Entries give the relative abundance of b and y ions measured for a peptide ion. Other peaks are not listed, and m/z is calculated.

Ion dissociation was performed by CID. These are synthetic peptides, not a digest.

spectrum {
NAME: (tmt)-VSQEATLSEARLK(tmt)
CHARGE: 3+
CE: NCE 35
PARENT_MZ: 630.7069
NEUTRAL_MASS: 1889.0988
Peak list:
[329.239,20] [b1]
[358.753,100] [y4++]
[376.276,43] [y1]
[416.271,8] [b2]
[423.274,8] [y5++]
[466.790,4] [y6++]
[489.360,45] [y2]
[523.332,4] [y7++]
[544.329,12] [b3]
[573.856,4] [y8++]
[609.374,55] [y9++]
[645.461,8] [y3]
[673.372,39] [b4]
[701.380,37] [b11++]
[716.498,8] [y4]
[737.925,16] [y11++]
[744.409,31] [b5]
[757.922,16] [b12++]
[781.441,73] [y12++]
[845.457,33] [b6]
[932.573,10] [y6]
[958.541,10] [b7]
[1045.573,10] [b8]
[1146.704,6] [y8]
[1174.615,16] [b9]
[1217.741,4] [y9]
[1245.652,2] [b10]
[1346.784,2] [y10]
}

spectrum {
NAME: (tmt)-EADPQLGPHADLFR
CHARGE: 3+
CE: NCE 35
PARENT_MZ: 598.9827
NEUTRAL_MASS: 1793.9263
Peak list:
[175.119,1] [y1]
[322.187,1] [y2]
[359.213,2] [b1]
[379.701,8] [y6++]
[428.227,11] [y7++]
[430.250,2] [b2]
[435.271,13] [y3]
[456.738,14] [y8++]
[513.280,12] [y9++]
[545.277,100] [b3]
[550.298,5] [y4]
[577.309,9] [y10++]
[587.806,7] [b9++]
[621.336,11] [y5]
[623.325,4] [b10++]
[625.836,79] [y11++]
[642.330,2] [b4]
[680.838,9] [b11++]
[683.349,1] [y12++]
[737.380,1] [b12++]
[758.394,3] [y6]
[770.388,16] [b5]
[810.915,7] [b13++]
[855.447,15] [y7]
[883.472,6] [b6]
[912.469,17] [y8]
[940.494,8] [b7]
[1025.553,7] [y9]
}

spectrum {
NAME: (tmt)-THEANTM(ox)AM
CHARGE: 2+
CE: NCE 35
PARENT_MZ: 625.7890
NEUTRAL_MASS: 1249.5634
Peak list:
[368.131,6] [y3]
[391.703,6] [b5++]
[442.227,14] [b6++]
[468.277,6] [b2]
[469.179,9] [y4]
[515.745,70] [b7++]
[551.263,100] [b8++]
[583.221,5] [y5]
[597.319,11] [b3]
[654.259,2] [y6]
[668.357,12] [b4]
[782.399,16] [b5]
[783.301,8] [y7]
[883.447,11] [b6]
[1030.483,2] [b7]
}

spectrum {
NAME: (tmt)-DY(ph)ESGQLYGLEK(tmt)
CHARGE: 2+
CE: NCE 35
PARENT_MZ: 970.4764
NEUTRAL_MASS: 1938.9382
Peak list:
[345.197,21] [b1]
[376.276,71] [y1]
[476.289,2] [y6++]
[505.318,34] [y2]
[540.319,1] [y7++]
[568.829,3] [y8++]
[588.227,10] [b2]
[618.402,21] [y3]
[675.424,100] [y4]
[676.867,25] [y10++]
[717.269,37] [b3]
[798.381,8] [y11++]
[804.301,13] [b4]
[838.487,90] [y5]
[861.323,23] [b5]
[951.571,54] [y6]
[989.381,50] [b6]
[1079.630,10] [y7]
[1102.466,65] [b7]
[1136.651,26] [y8]
[1223.683,44] [y9]
[1265.529,64] [b8]
[1322.550,24] [b9]
[1352.726,10] [y10]
[1435.634,26] [b10]
[1564.677,42] [b11]
[1595.756,18] [y11]
}